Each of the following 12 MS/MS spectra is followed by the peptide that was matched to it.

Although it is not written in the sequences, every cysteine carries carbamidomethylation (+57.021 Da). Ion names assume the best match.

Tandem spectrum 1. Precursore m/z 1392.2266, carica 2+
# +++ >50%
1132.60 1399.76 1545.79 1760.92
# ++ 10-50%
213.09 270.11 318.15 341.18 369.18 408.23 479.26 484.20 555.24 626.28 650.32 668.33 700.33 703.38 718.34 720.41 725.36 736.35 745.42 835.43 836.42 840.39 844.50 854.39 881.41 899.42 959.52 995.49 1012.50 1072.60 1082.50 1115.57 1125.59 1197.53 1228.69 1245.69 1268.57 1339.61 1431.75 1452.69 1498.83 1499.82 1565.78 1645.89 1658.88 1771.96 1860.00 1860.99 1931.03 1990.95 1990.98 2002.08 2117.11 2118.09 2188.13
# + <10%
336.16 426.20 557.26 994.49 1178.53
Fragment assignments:
408.23  y3
479.26  y4
720.41  y6
835.43  y7
1132.60  y10
1245.69  y11
1431.75  y13
1545.79  y14
1658.88  y15
1771.96  y16
336.16  b3
736.35  b7
899.42  b8
1012.50  b9
1125.59  b10
703.38  y6-NH3
1115.57  y10-NH3
318.15  b3-H2O
718.34  b7-H2O
881.41  b8-H2O
994.49  b9-H2O
1931.03  b18-H2O
Candidate peptides: {"STFVETAYLLINGELPTVDQLANFK": "99%"}
PTMs: none
Formula: C128H199N29O40
Precursor error: -1.5 ppm
Cleavages seen: 13 of 24
Source protein: Citrate synthase (gltA2, A0ABY3Z882)
Position in protein: 85-109

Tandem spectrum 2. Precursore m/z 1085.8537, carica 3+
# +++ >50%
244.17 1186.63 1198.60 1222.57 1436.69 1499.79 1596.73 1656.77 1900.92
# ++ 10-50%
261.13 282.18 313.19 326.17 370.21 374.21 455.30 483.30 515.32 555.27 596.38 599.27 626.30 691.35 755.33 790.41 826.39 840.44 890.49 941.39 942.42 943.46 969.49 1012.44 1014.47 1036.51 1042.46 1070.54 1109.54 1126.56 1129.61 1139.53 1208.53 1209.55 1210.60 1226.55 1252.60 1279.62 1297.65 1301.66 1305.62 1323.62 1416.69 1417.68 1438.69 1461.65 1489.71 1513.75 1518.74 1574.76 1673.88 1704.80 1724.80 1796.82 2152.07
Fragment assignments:
1461.65  y15
313.19  b3
370.21  b4
483.30  b5
596.38  b6
840.44  b8
969.49  b9
1070.54  b10
1198.60  b12
1297.65  b13
1513.75  b15
1210.60  b24++
1724.80  y18-H2O
1109.54  b11-H2O
1301.66  b26-H2O++
455.30  a5
282.18  int(PLA)
326.17  int(DPL)
Candidate peptides: {"LAQGLLDEETGAVTDPLAPDRDAAEADTTTAAG": "90%"}
PTMs: none
Formula: C135H219N37O56
Precursor error: -1.0 ppm
Cleavages seen: 12 of 32
Source protein: DUF2344 domain-containing protein (SRIMR7_27160, A0ABY3Z6Q3)
Position in protein: 215-247

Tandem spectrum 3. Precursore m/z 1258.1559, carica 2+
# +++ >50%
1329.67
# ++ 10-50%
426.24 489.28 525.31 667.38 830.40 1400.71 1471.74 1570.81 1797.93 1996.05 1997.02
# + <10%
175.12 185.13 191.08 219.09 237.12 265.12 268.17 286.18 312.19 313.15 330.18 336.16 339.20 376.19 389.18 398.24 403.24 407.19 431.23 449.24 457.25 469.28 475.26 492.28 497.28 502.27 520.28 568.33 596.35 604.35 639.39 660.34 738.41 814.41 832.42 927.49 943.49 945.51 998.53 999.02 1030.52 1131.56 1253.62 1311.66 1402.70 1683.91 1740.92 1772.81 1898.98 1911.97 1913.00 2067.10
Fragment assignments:
175.12  y1
376.19  y4
489.28  y5
830.40  y8
943.49  y9
1030.52  y10
1131.56  y11
1329.67  y13
1400.71  y14
1471.74  y15
1570.81  y16
1683.91  y17
1740.92  y18
1797.93  y19
1898.98  y20
1996.05  y21
998.53  y21++
2067.10  y22
185.13  b2
286.18  b3
449.24  b4
520.28  b5
832.42  b9
945.51  b10
1311.66  y13-H2O
268.17  b3-H2O
431.23  b4-H2O
502.27  b5-H2O
814.41  b9-H2O
927.49  b10-H2O
492.28  a5
237.12  int(TY-CO)
265.12  int(TY)
313.15  int(PTGG)
336.16  int(TYA)
339.20  int(VAAP)
426.24  int(PTGGI)
525.31  int(PTGGIV)
Candidate peptides: {"ALTYAPTGGIVAAPTTSLPEDIGGSR": "99%"}
PTMs: none
Formula: C110H179N29O38
Precursor error: +0.3 ppm
Cleavages seen: 19 of 25
Source protein: Trehalase (SRIMR7_32315, A0ABY3Z963)
Position in protein: 257-282

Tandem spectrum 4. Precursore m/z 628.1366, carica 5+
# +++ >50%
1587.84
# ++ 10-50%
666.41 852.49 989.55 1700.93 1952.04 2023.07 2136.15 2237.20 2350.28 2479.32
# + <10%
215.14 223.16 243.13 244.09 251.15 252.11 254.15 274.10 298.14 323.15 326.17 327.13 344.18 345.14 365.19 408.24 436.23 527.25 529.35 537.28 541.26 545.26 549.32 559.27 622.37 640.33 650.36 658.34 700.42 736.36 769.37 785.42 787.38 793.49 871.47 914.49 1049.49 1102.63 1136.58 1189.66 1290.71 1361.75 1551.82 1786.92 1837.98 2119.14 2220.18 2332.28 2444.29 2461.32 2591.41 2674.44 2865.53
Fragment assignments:
529.35  y5
666.41  y6
852.49  y7
989.55  y8
1102.63  y9
1189.66  y10
1290.71  y11
1361.75  y12
1587.84  y14
1700.93  y15
1837.98  y16
1952.04  y17
2023.07  y18
2136.15  y19
2237.20  y20
2350.28  y21
2479.32  y22
2865.53  y26
545.26  b6
658.34  b7
787.38  b8
785.42  y14-H2O++
2119.14  y19-NH3
2220.18  y20-NH3
2332.28  y21-H2O
2461.32  y22-H2O
254.15  b3-H2O
527.25  b6-H2O
640.33  b7-H2O
769.37  b8-H2O
215.14  int(TL)
223.16  int(HL-CO)
243.13  int(LE)
244.09  int(AGD)
251.15  int(HL)
252.11  int(NH)
274.10  int(GDT)
298.14  int(PEA)
323.15  int(ANH)
326.17  int(TLE-H2O)
344.18  int(TLE)
345.14  int(TAGD)
365.19  int(NHL)
436.23  int(LANH)
Candidate peptides: {"VTAGDTLELTLANHLPEATSLHWHGLALR": "99%"}
PTMs: none
Formula: C140H222N40O42
Precursor error: +0.0 ppm
Cleavages seen: 19 of 28
Source protein: Copper resistance protein A (copA4, A0ABY3Z7Q8)
Position in protein: 104-132

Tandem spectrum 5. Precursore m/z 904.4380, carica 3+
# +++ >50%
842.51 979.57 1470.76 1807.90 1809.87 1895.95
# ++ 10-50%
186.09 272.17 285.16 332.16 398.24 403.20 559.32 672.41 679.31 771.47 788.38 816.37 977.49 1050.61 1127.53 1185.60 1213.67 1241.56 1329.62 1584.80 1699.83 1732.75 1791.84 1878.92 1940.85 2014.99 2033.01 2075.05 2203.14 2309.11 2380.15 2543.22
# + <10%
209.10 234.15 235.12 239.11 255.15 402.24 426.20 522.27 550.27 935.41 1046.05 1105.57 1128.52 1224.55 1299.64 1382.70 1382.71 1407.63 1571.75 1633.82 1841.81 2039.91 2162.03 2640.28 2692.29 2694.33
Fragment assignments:
272.17  y2
559.32  y5
672.41  y6
771.47  y7
842.51  y8
979.57  y9
1050.61  y10
1213.67  y11
1470.76  y13
1584.80  y14
1699.83  y15
1895.95  y17
2033.01  y18
2162.03  y19
2309.11  y20
2380.15  y21
2543.22  y22
2640.28  y23
332.16  b3
403.20  b4
550.27  b5
679.31  b6
816.37  b7
1241.56  b11
1732.75  b15
935.41  b16++
1940.85  b17
2039.91  b18
255.15  y2-NH3
1878.92  y17-NH3
2014.99  y18-H2O
1224.55  b11-NH3
522.27  a5
788.38  a7
209.10  int(AH)
235.12  int(HP)
426.20  int(PVDN)
Candidate peptides: {"APYAFEHPVDNPCYAHAVLSSIPR": "99%"}
PTMs: only the fixed ones
Formula: C123H179N33O35S
Precursor error: -1.5 ppm
Cleavages seen: 18 of 23
Source protein: Xanthine dehydrogenase molybdenum-binding subunit (xdhA2, A0ABY3Z7N3)
Position in protein: 27-50

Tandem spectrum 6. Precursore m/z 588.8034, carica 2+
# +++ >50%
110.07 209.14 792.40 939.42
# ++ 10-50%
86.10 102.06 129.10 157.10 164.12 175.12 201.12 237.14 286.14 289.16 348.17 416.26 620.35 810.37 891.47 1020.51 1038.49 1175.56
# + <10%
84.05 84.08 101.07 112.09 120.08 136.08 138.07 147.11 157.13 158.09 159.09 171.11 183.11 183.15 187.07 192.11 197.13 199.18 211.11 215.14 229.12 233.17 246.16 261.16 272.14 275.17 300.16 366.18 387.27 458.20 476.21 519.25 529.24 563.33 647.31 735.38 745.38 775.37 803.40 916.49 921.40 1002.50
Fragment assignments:
175.12  y1
246.16  y2
416.26  y4
563.33  y5
620.35  y6
735.38  y7
792.40  y8
891.47  y9
1020.51  y10
157.10  b2
286.14  b3
1002.50  b11
158.09  y1-NH3
775.37  y8-NH3
129.10  a2
84.05  Imm-E-H2O
86.10  Imm-L/I
102.06  Imm-E
112.09  Imm-R-NH3
120.08  Imm-F
Candidate peptides: {"GVEVGDGFGLAR": "99%"}
PTMs: none
Formula: C51H81N15O17
Precursor error: -1.1 ppm
Cleavages seen: 9 of 11
Source protein: Chorismate synthase (aroC, A0ABY3ZBI2)
Position in protein: 262-273

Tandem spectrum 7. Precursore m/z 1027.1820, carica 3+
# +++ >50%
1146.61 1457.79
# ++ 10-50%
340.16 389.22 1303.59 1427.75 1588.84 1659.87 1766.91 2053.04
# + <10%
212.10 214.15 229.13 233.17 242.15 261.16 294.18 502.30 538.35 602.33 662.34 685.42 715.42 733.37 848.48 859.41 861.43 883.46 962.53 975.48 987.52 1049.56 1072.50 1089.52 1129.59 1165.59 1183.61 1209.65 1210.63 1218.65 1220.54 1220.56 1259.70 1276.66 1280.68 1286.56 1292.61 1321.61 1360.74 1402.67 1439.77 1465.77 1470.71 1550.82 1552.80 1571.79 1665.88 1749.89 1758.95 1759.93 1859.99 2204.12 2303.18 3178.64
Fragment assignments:
538.35  y4
685.42  y5
848.48  y6
1049.56  y8
1146.61  y9
1259.70  y10
1360.74  y11
1457.79  y12
1588.84  y13
1659.87  y14
1758.95  y15
1859.99  y16
261.16  b2
389.22  b3
502.30  b4
662.34  b5
733.37  b6
861.43  b7
975.48  b8
1089.52  b9
1220.56  b10
1321.61  b11
1129.59  y9-NH3
1439.77  y12-H2O
1072.50  b9-NH3
1303.59  b11-H2O
1402.67  b12-H2O
233.17  a2
214.15  int(LQ-CO)
242.15  int(LQ)
Candidate peptides: {"FLQLCAQNNMTVAMPTLPSNYFHLLR": "99%"}
PTMs: only the fixed ones
Formula: C138H215N37O37S3
Precursor error: -0.0 ppm
Cleavages seen: 20 of 25
Source protein: Multifunctional 2-oxoglutarate metabolism enzyme (kgd, A0ABY3YYC2)
Position in protein: 1079-1104

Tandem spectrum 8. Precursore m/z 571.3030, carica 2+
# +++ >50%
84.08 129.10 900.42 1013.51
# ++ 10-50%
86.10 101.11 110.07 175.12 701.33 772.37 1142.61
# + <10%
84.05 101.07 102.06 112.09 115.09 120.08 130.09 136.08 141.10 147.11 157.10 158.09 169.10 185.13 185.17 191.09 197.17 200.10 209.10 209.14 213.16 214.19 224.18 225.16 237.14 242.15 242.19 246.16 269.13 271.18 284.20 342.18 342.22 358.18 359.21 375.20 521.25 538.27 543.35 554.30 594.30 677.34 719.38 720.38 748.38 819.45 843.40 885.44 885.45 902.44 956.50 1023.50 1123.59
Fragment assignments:
175.12  y1
375.20  y3
538.27  y4
701.33  y5
772.37  y6
843.40  y7
900.42  y8
1013.51  y9
242.19  b2
158.09  y1-NH3
358.18  y3-NH3
224.18  b2-H2O
225.16  b2-NH3
101.11  a1
214.19  a2
200.10  int(GAA)
242.15  int(LGA)
84.05  Imm-E-H2O
84.08  Imm-K-NH3
86.10  Imm-L/I
102.06  Imm-E
112.09  Imm-R-NH3
136.08  Imm-Y
Candidate peptides: {"KLGAAYYAER": "99%"}
PTMs: none
Formula: C52H80N14O15
Precursor error: -1.1 ppm
Cleavages seen: 8 of 9
Source protein: Antitoxin (SRIMR7_13220, A0ABY3YYJ5)
Position in protein: 38-47

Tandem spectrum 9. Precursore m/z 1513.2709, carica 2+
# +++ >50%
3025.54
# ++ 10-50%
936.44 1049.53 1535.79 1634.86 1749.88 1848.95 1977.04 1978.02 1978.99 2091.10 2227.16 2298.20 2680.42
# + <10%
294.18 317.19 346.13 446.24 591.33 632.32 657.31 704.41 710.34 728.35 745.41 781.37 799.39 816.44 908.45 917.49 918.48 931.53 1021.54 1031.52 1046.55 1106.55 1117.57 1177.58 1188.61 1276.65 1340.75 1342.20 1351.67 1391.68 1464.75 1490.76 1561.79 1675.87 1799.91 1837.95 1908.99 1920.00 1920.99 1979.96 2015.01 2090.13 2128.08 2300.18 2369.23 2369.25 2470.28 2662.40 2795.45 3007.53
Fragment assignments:
317.19  y3
446.24  y4
632.32  y5
745.41  y6
816.44  y7
917.49  y8
1117.57  y10
1188.61  y11
1351.67  y12
1464.75  y13
1535.79  y14
1634.86  y15
1749.88  y16
1848.95  y17
1920.00  y18
1977.04  y19
2227.16  y21
2298.20  y22
2369.23  y23
2470.28  y24
2680.42  y26
2795.45  y27
346.13  b3
657.31  b6
728.35  b7
799.39  b8
936.44  b9
1049.53  b10
1106.55  b11
1177.58  b12
1276.65  b13
1391.68  b14
1490.76  b15
1561.79  b16
1837.95  b18
1908.99  b19
2662.40  y26-H2O
710.34  b7-H2O
781.37  b8-H2O
1031.52  b10-H2O
908.45  a9
1021.54  a10
3025.54  precursor
591.33  int(PLTAAH)
Candidate peptides: {"TEDPLTAAHLGAVDVALYAAETALWEAAR": "99%"}
PTMs: none
Formula: C135H209N35O44
Precursor error: +2.6 ppm
Cleavages seen: 23 of 28
Source protein: Acyl-CoA dehydrogenase, middle domain (SRIMR7_00525, A0ABY3YSB8)
Position in protein: 219-247

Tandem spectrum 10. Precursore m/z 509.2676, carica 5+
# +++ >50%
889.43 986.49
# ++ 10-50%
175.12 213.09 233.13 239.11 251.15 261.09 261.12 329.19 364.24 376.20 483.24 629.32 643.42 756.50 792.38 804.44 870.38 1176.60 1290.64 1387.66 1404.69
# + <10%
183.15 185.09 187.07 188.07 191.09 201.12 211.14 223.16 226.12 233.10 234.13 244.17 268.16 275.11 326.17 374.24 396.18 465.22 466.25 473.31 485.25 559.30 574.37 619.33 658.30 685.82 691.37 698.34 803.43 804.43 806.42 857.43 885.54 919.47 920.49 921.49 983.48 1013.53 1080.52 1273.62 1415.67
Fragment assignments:
175.12  y1
329.19  y3
466.25  y4
629.32  y5
792.38  y6
889.43  y7
986.49  y8
251.15  b2
364.24  b3
574.37  b5
223.16  a2
183.15  int(LP-CO)
185.09  int(PD-CO)
211.14  int(LP)
213.09  int(PD)
233.13  int(PY-CO)
261.12  int(PY)
326.17  int(IPD)
658.30  int(PPYYH)
698.34  int(PDKDLE)
Candidate peptides: {"LHLPIPDKDLEDGLPPYYHPGR": "90%"}
PTMs: none
Formula: C118H176N30O33
Precursor error: +0.0 ppm
Cleavages seen: 10 of 21
Source protein: Pyruvate dehydrogenase E1 component (aceE1, A0ABY3Z6V9)
Position in protein: 439-460

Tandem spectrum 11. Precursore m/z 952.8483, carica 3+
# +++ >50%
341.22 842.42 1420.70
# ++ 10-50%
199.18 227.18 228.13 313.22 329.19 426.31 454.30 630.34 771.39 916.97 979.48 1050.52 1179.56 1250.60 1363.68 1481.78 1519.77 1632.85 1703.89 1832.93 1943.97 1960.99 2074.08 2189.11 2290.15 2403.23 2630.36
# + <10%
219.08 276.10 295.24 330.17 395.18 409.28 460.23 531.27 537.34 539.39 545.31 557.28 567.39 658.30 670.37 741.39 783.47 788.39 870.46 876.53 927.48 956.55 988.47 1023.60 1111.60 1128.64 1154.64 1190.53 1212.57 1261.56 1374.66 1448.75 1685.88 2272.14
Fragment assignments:
329.19  y3
460.23  y4
531.27  y5
630.34  y6
842.42  y8
979.48  y9
1050.52  y10
1179.56  y11
1250.60  y12
1363.68  y13
1420.70  y14
1519.77  y15
1632.85  y16
1703.89  y17
1832.93  y18
916.97  y18++
1960.99  y19
2074.08  y20
2189.11  y21
2290.15  y22
2403.23  y23
2630.36  y26
227.18  b2
341.22  b4
454.30  b5
567.39  b6
783.47  b8
1685.88  y17-H2O
1943.97  y19-NH3
2272.14  y22-H2O
1154.64  b23-H2O++
199.18  a2
313.22  a4
426.31  a5
539.39  a6
228.13  int(IGG)
330.17  int(ITD)
Candidate peptides: {"IIGGLITDLQEALVGLAEAHPDVAMPGR": "99%"}
PTMs: none
Formula: C126H210N34O39S
Precursor error: +0.5 ppm
Cleavages seen: 22 of 27
Source protein: Argininosuccinate lyase (argH, A0ABY3ZA43)
Position in protein: 134-161

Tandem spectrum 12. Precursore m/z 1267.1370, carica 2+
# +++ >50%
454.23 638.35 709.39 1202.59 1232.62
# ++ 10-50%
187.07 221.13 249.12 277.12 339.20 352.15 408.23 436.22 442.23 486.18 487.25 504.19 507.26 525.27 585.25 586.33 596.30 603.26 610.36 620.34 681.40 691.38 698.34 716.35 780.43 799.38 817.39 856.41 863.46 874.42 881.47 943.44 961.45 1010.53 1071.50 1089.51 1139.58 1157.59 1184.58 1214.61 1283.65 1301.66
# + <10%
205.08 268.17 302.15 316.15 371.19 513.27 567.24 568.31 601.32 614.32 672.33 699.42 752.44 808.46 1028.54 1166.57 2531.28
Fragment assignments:
205.08  y2
352.15  y3
1232.62  y13
187.07  b2
504.19  b5
603.26  b6
716.35  b7
817.39  b8
874.42  b9
961.45  b10
1089.51  b11
1202.59  b12
1301.66  b13
1214.61  y13-H2O
486.18  b5-H2O
585.25  b6-H2O
698.34  b7-H2O
799.38  b8-H2O
856.41  b9-H2O
943.44  b10-H2O
1071.50  b11-H2O
1184.58  b12-H2O
1283.65  b13-H2O
221.13  int(TF-CO)
249.12  int(TF)
268.17  int(PGL)
277.12  int(FE)
316.15  int(SEV)
339.20  int(PGLA)
371.19  int(LADA)
454.23  int(PGLAD)
525.27  int(PGLADA)
Candidate peptides: {"DATSEVLTGSQLVPGLADALAATFEG": "90%"}
PTMs: none
Formula: C110H177N27O41
Precursor error: -0.0 ppm
Cleavages seen: 12 of 25
Source protein: Uncharacterized protein (SRIMR7_13490, A0ABY3Z0U0)
Position in protein: 159-184

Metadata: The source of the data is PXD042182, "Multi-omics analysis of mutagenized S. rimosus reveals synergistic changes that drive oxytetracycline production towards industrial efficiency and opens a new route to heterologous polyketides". The sample is from Streptomyces rimosus subsp. rimosus. Digest: trypsin. Acquisition was done on Q Exactive HF. Charge deconvolution was applied to those fragments whose charge was readable.